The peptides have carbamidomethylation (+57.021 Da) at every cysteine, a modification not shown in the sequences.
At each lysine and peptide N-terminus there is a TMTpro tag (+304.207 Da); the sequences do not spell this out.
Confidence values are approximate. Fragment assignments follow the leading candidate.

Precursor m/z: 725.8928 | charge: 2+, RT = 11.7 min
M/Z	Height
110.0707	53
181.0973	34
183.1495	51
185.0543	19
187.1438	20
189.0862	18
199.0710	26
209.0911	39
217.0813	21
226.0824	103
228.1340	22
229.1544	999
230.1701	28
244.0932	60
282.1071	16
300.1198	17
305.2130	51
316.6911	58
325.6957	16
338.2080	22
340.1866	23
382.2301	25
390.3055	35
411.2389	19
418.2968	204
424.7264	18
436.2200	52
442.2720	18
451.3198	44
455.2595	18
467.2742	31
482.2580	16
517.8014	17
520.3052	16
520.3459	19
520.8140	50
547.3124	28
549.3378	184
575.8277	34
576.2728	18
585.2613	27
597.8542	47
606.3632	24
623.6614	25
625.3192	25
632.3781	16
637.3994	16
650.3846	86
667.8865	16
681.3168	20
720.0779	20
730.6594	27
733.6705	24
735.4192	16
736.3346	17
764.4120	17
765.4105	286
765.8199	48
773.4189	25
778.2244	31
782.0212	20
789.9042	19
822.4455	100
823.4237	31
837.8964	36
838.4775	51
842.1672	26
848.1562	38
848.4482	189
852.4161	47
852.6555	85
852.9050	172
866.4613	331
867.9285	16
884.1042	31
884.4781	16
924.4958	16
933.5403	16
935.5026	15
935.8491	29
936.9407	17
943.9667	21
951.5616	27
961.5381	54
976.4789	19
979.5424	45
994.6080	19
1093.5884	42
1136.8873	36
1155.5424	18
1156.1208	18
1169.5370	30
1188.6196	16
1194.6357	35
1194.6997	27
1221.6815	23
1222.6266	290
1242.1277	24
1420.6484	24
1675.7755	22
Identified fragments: y2 = 229.1544; b1 = 418.2968; b2 = 549.3378; b3 = 650.3846; b4 = 765.4105; b5 = 866.4613; b6 = 979.5424; b7 = 1093.5884; b8 = 1222.6266; y3-H2O = 340.1866; b3-H2O = 632.3781; b5-H2O = 848.4482; b6-H2O = 961.5381; a1 = 390.3055; a8 = 1194.6357; internal TD-CO = 189.0862; internal TD-H2O = 199.0710; internal TD = 217.0813; internal NE-H2O = 226.0824; internal IN = 228.1340; internal NE = 244.0932; intact tag = 305.2130
Ranked matches:
1) LMTDTINEPI, confident, 99%
Theoretical neutral mass: 1449.7710 Da
Precursor error: +0.1 ppm
Matched intensity: 57%
Backbone bonds with an ion: 8 of 9
Source protein: Asparagine--tRNA ligase, cytoplasmic (NARS1, O43776)
Organism: Homo sapiens
Measured neutral mass: 1449.771 Da
Peptide ends: one end was not made by the enzyme
Residues whose order the peaks leave open: P9-I10

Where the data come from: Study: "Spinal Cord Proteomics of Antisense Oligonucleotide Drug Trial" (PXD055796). Sample from Homo sapiens. Cleaved with trypsin. Measured on Orbitrap Astral (HCD).